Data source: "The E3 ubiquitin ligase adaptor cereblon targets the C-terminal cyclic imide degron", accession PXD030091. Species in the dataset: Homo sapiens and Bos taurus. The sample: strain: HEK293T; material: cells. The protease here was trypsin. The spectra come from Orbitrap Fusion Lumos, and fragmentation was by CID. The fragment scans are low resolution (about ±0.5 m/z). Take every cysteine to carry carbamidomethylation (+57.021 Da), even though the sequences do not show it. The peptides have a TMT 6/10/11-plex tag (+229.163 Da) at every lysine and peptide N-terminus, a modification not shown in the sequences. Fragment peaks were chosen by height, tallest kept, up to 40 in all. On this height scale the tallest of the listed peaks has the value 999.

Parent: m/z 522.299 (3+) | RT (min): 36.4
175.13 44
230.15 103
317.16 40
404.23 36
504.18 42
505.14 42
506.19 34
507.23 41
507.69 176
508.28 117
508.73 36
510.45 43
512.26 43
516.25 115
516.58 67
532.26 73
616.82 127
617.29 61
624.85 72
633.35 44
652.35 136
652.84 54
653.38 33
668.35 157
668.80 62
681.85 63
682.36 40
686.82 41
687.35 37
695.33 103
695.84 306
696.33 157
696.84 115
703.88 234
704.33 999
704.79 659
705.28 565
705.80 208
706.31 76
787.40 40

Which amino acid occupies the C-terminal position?
Arginine (R)

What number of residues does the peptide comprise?
Its length is 10 residues.

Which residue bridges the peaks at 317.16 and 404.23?
Observed difference: 87.07. Matching residue: serine (S). Residue mass: 87.03.

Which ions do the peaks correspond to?
m/z 175.13: y1
m/z 624.85: y9^2
m/z 317.16: b1
m/z 404.23: b2
m/z 532.26: b3
m/z 633.35: b4
m/z 616.82: b7^2
m/z 652.35: b8^2
m/z 695.84: b9^2
m/z 508.28: y7-H2O^2
m/z 516.25: p-H2O^3

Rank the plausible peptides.
SSQTQNKASR (prob. 99%)

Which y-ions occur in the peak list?
y1 and y9.